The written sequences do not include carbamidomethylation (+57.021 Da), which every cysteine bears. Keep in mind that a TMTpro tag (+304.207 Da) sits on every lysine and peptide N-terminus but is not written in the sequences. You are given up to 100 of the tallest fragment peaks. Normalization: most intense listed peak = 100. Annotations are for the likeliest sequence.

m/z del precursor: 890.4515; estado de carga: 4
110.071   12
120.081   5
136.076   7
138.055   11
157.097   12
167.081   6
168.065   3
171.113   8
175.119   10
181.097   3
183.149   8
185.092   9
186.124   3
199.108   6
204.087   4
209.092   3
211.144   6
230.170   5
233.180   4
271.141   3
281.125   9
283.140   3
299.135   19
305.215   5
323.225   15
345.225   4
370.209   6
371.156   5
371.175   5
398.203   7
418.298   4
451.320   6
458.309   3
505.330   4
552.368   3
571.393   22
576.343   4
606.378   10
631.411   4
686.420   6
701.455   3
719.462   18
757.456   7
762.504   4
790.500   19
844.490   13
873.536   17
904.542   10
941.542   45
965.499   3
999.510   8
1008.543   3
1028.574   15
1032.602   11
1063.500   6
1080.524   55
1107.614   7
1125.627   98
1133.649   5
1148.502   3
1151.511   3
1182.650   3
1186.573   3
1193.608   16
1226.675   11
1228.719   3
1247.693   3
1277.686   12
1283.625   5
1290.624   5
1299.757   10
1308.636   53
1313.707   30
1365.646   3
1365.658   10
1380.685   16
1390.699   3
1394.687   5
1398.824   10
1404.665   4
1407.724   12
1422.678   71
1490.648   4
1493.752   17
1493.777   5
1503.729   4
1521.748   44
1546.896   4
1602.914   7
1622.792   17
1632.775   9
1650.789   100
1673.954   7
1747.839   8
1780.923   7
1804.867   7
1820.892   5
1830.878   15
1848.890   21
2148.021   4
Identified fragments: 175.119 [y(1)], 345.225 [y(3)], 458.309 [y(4)], 571.393 [y(5)], 686.420 [y(6)], 757.456 [y(7)], 844.490 [y(8)], 941.542 [y(9)], 1028.574 [y(10)], 1125.627 [y(11)], 1226.675 [y(12)], 1313.707 [y(13)], 576.343 [b(2)], 965.499 [b(6)], 1080.524 [b(7)], 1193.608 [b(8)], 1308.636 [b(9)], 1365.658 [b(10)], 1422.678 [b(11)], 1521.748 [b(12)], 1650.789 [b(13)], 1747.839 [b(14)], 1848.890 [b(15)], 1107.614 [y(11)-18], 1063.500 [b(7)-17], 1290.624 [b(9)-18], 1404.665 [b(11)-18], 1503.729 [b(12)-18], 1632.775 [b(13)-18], 1830.878 [b(15)-18], 1394.687 [a(11)], 1493.752 [a(12)], 1622.792 [a(13)], 1820.892 [a(15)], 157.097 [internal GV], 167.081 [internal PS-18], 171.113 [internal LG], 181.097 [internal PT-18], 185.092 [internal PS], 199.108 [internal PT], 281.125 [internal PSN-18], 299.135 [internal PSN], 371.156 [internal PSAD], 398.203 [internal PSNV], 305.215 [intact tag]
Suggested sequence: RDTSSNDIN(deam)GGVEPTPSNVSTPSPSADLLGLR 98%
Calculated monoisotopic mass: 3557.7770 Da
Mass error: -0.0 ppm
Taxon: Rattus norvegicus
Neutral mass: 3557.777 Da
Order not fixed by the main ion series: R1-D2, T3-N6, P16-V19, G30-L31

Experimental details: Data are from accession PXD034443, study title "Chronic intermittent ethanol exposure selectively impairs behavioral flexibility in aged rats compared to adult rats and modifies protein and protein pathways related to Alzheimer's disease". Organism: Rattus norvegicus. Proteins were subjected to digestion with trypsin. Instrument: Q Exactive HF.